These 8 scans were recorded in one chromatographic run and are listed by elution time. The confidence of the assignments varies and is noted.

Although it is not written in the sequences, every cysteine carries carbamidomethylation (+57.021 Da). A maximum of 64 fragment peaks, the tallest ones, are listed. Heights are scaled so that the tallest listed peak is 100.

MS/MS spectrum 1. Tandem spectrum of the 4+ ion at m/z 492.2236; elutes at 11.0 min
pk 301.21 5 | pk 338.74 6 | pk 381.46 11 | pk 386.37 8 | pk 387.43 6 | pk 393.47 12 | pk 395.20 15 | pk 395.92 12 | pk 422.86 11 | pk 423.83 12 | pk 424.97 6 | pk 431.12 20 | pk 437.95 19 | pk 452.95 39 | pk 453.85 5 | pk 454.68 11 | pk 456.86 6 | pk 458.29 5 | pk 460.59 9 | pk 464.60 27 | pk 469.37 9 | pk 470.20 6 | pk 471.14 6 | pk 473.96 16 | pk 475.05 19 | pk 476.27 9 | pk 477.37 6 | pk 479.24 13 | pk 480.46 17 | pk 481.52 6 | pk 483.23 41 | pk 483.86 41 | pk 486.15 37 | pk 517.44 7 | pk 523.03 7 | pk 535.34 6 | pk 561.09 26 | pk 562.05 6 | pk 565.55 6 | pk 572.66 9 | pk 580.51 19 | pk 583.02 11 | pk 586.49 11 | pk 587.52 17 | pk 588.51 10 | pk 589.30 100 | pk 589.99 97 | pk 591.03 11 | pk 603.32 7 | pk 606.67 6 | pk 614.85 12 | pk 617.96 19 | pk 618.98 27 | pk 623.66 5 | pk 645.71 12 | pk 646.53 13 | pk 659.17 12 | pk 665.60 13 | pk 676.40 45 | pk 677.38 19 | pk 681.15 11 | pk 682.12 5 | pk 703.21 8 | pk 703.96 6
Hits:
1) TTETQDLGSEPHPTHCR (high)
Elemental formula: C79H124N26O31S
Theoretical neutral mass: 1964.8647 Da
Bond coverage: 5 of 16
From protein: Sphingomyelin phosphodiesterase 2 (Smpd2, Q9ET64)
Position in protein: 396-412
Annotated peaks:
m/z 589.30: y(10)++
m/z 676.40: b(6)
m/z 452.95: y(7)++
m/z 561.09: y(9)++ or b(5)
m/z 580.51: b(11)++ or y(10)-H2O++
m/z 677.38: b(6) iso1
m/z 645.71: y(11)++
m/z 423.83: b(8)++
m/z 517.44: y(8)++

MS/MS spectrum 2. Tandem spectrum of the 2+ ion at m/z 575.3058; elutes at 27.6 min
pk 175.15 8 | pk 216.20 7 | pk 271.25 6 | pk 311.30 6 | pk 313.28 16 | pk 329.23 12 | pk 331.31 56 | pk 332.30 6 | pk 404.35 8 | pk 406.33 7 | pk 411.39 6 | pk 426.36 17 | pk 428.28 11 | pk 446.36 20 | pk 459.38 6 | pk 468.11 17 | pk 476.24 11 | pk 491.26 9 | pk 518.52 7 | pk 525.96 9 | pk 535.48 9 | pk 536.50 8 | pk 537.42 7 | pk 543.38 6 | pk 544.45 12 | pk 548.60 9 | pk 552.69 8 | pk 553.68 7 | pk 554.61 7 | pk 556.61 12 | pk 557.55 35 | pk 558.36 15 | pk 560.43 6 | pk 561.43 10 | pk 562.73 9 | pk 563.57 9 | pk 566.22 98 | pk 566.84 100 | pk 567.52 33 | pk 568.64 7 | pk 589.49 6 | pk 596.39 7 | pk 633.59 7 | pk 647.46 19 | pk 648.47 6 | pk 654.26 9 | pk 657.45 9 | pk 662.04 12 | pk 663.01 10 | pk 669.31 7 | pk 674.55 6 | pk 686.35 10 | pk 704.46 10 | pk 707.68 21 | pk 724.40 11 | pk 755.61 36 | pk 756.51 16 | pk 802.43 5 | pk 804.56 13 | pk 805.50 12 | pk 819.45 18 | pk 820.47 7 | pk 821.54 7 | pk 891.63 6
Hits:
1) NTLFLDDRR (very high)
Elemental formula: C49H80N16O16
Theoretical neutral mass: 1148.5938 Da
Bond coverage: 8 of 8
From protein: Acid ceramidase (Asah1, Q6P7S1)
Position in protein: 325-333
Annotated peaks:
m/z 566.22: parent-H2O++
m/z 331.31: y(2)
m/z 446.36: y(3)
m/z 819.45: b(7)
m/z 468.11: y(7)++
m/z 313.28: y(2)-H2O
m/z 329.23: b(3)
m/z 476.24: b(4)
m/z 428.28: y(3)-H2O
m/z 686.35: b(6)-H2O
m/z 561.43: y(4)
m/z 704.46: b(6)
m/z 175.15: y(1)
m/z 821.54: y(6)
m/z 518.52: y(8)++
m/z 216.20: b(2)
m/z 820.47: b(7) iso1
m/z 543.38: y(4)-H2O
m/z 411.39: y(6)++
m/z 311.30: b(3)-H2O
m/z 589.49: b(5)
m/z 674.55: y(5)
m/z 802.43: b(7)-NH3

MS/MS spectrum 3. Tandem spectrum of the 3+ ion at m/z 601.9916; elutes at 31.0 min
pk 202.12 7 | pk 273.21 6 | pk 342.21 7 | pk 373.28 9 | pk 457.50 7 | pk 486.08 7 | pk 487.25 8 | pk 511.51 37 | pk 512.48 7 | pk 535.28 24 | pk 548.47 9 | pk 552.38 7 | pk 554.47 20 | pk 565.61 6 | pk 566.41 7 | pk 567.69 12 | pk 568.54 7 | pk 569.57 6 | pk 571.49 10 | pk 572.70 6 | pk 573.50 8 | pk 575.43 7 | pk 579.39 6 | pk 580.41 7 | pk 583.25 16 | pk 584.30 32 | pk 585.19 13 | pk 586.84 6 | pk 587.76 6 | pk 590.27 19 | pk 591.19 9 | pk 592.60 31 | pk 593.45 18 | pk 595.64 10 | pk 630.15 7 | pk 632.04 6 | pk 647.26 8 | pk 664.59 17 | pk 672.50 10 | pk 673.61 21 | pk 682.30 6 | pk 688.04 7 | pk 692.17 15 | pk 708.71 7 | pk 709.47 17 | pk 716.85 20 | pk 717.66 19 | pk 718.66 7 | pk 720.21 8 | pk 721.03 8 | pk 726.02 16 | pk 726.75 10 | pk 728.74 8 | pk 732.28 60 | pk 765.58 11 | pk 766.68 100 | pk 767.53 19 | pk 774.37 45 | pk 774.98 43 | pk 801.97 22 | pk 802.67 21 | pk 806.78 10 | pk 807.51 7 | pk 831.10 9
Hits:
1) SNAPAAHLEIKPDELAK (very high)
Elemental formula: C79H130N22O26
Theoretical neutral mass: 1802.9527 Da
Bond coverage: 6 of 16
From protein: SPATS2-like protein (Spats2l, Q5U2T3)
Position in protein: 199-215
Annotated peaks:
m/z 766.68: y(14)++
m/z 511.51: y(14)+++
m/z 535.28: y(15)+++
m/z 801.97: y(15)++
m/z 672.50: y(6)
m/z 202.12: b(2)
m/z 457.50: y(8)++
m/z 575.43: y(5)
m/z 273.21: b(3)
m/z 682.30: y(12)++

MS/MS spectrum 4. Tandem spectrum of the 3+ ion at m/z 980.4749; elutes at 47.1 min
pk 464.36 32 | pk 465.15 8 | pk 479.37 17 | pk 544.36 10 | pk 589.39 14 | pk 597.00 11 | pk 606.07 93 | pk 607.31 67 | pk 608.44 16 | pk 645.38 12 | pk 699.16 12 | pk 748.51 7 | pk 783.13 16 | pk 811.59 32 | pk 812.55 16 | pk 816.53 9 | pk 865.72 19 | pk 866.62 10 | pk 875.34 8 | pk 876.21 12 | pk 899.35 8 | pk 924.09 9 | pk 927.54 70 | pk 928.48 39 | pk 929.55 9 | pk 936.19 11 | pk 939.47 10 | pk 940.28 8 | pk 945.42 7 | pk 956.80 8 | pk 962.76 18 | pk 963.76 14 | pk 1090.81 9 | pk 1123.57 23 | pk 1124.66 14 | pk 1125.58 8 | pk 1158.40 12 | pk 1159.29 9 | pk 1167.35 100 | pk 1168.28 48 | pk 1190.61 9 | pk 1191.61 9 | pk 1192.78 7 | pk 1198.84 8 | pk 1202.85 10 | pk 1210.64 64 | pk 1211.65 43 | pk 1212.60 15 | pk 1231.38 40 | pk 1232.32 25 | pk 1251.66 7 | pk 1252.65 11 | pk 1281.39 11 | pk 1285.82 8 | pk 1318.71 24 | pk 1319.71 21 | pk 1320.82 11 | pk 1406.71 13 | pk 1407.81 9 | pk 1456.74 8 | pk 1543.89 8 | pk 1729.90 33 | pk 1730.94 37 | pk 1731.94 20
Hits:
1) GPPGAVGAPGPQGFQGPAGEPGEPGQTGPAGSR (high)
Elemental formula: C126H191N39O43
Theoretical neutral mass: 2938.3958 Da
Bond coverage: 11 of 32
From protein: Collagen alpha-2(I) chain (Col1a2, P02466)
Position in protein: 106-138
Annotated peaks:
m/z 1167.35: y(25)++
m/z 606.07: y(13)++
m/z 927.54: y(10)
m/z 1210.64: y(13)
m/z 1211.65: y(13) iso1
m/z 1231.38: y(27)++
m/z 928.48: y(10) iso1
m/z 1730.94: b(20) iso1
m/z 1729.90: b(20)
m/z 811.59: y(18)++
m/z 464.36: y(10)++
m/z 1318.71: b(15)
m/z 1319.71: b(15) iso1
m/z 865.72: b(20)++
m/z 479.37: b(6)
m/z 783.13: y(17)++
m/z 589.39: b(8)-H2O
m/z 645.38: y(7)
m/z 699.16: y(15)++
m/z 1202.85: y(26)++
m/z 544.36: y(6)
m/z 1190.61: b(14)
m/z 875.34: y(19)++
m/z 1198.84: b(27)++
m/z 1543.89: b(18)

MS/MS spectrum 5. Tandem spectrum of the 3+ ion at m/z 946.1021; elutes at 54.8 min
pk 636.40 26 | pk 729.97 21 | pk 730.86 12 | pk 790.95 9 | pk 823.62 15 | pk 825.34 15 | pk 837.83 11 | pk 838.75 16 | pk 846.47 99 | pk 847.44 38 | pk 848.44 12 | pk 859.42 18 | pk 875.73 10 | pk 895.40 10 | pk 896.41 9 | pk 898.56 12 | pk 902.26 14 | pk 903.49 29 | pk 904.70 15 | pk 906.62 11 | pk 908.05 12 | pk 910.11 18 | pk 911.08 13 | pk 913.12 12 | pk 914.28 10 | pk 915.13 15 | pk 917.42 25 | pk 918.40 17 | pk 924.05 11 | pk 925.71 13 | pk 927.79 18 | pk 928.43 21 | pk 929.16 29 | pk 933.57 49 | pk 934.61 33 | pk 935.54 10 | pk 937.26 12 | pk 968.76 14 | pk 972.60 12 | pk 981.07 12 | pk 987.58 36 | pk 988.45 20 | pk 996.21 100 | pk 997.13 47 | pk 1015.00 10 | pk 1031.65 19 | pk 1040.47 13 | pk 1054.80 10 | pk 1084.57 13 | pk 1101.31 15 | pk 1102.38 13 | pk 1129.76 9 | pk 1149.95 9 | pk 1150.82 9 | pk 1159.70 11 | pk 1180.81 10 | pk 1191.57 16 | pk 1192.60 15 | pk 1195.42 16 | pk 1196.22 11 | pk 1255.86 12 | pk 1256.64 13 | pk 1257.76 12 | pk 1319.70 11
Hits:
1) YYLVHQEPPENFQCNAPLGMESGR (very high)
Elemental formula: C124H182N34O39S2
Theoretical neutral mass: 2835.2745 Da
Bond coverage: 9 of 23
From protein: Neuropilin-2 (Nrp2, O35276)
Position in protein: 264-287
Annotated peaks:
m/z 996.21: b(16)++
m/z 846.47: y(8)
m/z 933.57: b(7)
m/z 847.44: y(8) iso1
m/z 934.61: b(7) iso1
m/z 903.49: b(14)++
m/z 636.40: y(6)
m/z 1031.65: y(10)
m/z 1191.57: y(11)
m/z 1101.31: b(18)++
m/z 823.62: b(13)++
m/z 1192.60: y(11) iso1
m/z 1256.64: b(10)
m/z 1257.76: b(10) iso1
m/z 1255.86: y(22)++
m/z 1319.70: y(12)
m/z 1129.76: b(19)++
m/z 790.95: y(14)++

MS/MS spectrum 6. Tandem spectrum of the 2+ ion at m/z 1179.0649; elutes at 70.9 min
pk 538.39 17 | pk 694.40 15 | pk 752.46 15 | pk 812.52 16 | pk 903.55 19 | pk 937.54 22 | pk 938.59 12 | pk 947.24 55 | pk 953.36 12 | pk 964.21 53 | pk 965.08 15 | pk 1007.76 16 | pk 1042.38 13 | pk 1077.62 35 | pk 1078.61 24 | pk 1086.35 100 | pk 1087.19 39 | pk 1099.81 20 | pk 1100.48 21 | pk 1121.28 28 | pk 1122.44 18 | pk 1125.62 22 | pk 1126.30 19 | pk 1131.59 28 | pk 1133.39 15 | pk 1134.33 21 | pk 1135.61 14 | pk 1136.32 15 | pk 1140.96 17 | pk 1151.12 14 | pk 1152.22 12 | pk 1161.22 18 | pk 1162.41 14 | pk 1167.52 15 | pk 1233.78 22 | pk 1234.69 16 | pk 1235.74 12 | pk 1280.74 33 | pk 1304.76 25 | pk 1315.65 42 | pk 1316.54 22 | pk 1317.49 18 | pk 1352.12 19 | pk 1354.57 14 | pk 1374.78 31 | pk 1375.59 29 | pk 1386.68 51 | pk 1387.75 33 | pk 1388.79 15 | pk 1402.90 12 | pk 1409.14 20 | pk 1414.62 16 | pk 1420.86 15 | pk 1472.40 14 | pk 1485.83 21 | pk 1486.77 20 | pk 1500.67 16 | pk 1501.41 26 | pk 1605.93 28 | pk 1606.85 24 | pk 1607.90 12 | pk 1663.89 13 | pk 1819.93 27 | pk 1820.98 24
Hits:
1) ADYDRETLLGVQEDVDEYVK (high)
Elemental formula: C102H157N25O39
Theoretical neutral mass: 2356.1071 Da
Bond coverage: 7 of 19
From protein: Reticulocalbin-2 (Rcn2, Q62703)
Position in protein: 40-59
Annotated peaks:
m/z 1086.35: y(18)++
m/z 947.24: y(16)++
m/z 964.21: b(8)
m/z 1077.62: b(9)
m/z 1280.74: y(11)
m/z 1605.93: b(14)
m/z 1819.93: b(16)
m/z 1606.85: b(14) iso1
m/z 1820.98: b(16) iso1
m/z 1078.61: b(9) iso1
m/z 1233.78: b(11)
m/z 538.39: y(4)
m/z 1234.69: b(11) iso1
m/z 752.46: y(6)
m/z 965.08: b(8) iso1

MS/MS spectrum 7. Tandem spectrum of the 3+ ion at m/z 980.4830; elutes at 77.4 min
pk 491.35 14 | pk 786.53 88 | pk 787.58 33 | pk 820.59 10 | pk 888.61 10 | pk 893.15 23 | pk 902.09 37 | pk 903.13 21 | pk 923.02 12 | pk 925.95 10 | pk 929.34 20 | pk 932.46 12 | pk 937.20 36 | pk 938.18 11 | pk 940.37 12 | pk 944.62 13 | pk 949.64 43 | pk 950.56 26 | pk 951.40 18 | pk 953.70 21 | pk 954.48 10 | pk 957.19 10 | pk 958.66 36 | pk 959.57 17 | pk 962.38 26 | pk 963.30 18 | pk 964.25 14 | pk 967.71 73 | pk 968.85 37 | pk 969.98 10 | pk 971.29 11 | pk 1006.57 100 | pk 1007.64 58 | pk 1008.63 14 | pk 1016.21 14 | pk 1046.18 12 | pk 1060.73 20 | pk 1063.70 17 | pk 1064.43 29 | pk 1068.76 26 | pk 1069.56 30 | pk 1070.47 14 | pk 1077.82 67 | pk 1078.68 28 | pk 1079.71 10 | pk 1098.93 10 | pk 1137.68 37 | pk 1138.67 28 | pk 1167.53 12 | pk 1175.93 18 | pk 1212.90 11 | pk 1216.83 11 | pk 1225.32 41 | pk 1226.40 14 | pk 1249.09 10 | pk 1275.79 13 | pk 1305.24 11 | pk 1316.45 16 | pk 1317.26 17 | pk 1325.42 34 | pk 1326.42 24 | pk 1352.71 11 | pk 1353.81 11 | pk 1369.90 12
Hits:
1) ASNQPVKEVMDTWTSQMGYPVVTVSGK (high)
Elemental formula: C128H203N33O42S2
Theoretical neutral mass: 2938.4205 Da
Bond coverage: 12 of 26
Annotated peaks:
m/z 1006.57: y(10)
m/z 786.53: y(8)
m/z 967.71: b(17)++
m/z 1077.82: b(19)++
m/z 1007.64: y(10) iso1
m/z 949.64: y(9)
m/z 1225.32: b(22)++
m/z 902.09: b(16)++
m/z 1137.68: y(11)
m/z 958.66: b(17)-H2O++
m/z 1325.42: b(24)++
m/z 787.58: y(8) iso1
m/z 1138.67: y(11) iso1
m/z 950.56: y(9) iso1
m/z 893.15: b(16)-H2O++
m/z 953.70: b(9)
m/z 1175.93: b(21)++
m/z 491.35: y(5)
m/z 1275.79: b(23)++
m/z 1353.81: y(13) iso1
m/z 1352.71: y(13)
m/z 820.59: y(15)++
m/z 957.19: y(26)+++

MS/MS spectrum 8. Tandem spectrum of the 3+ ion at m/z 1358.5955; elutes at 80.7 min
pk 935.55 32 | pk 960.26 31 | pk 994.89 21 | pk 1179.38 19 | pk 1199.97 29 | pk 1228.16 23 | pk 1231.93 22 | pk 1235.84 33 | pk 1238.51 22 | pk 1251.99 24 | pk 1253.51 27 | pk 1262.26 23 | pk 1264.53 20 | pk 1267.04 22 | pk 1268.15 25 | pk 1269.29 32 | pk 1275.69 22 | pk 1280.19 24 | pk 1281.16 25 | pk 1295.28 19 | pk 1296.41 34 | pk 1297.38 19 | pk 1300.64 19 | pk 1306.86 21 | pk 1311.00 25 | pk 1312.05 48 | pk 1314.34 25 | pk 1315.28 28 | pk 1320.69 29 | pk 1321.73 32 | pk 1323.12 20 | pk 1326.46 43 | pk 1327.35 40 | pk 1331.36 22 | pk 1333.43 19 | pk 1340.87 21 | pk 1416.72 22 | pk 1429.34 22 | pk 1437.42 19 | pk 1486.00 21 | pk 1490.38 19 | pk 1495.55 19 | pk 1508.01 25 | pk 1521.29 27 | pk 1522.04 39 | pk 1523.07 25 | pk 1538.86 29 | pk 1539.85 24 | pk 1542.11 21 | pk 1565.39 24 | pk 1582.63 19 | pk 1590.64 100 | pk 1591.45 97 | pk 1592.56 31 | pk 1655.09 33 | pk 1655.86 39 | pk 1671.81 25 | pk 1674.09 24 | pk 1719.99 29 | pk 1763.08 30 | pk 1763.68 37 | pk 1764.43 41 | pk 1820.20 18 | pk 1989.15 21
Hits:
1) YSWLSEEPLNYASWQDGEPQHTGGCAYVDVDGTWR (low)
Annotated peaks:
m/z 1590.64: y(28)++
m/z 1655.09: y(29)++
m/z 960.26: y(17)++
m/z 1763.08: y(31)++
m/z 1311.00: y(23)++
m/z 1542.11: y(27)++

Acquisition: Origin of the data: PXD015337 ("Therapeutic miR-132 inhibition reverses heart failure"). Taxonomy: Rattus norvegicus. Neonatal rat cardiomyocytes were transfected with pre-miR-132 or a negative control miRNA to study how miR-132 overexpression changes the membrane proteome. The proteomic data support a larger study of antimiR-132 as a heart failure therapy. Conditions of this sample: material: neonatal rat cardiomyocytes, membrane protein fraction. The digesting enzyme was trypsin. The peptides were measured on Orbitrap Fusion Lumos. Fragment tolerance: 0.5 m/z.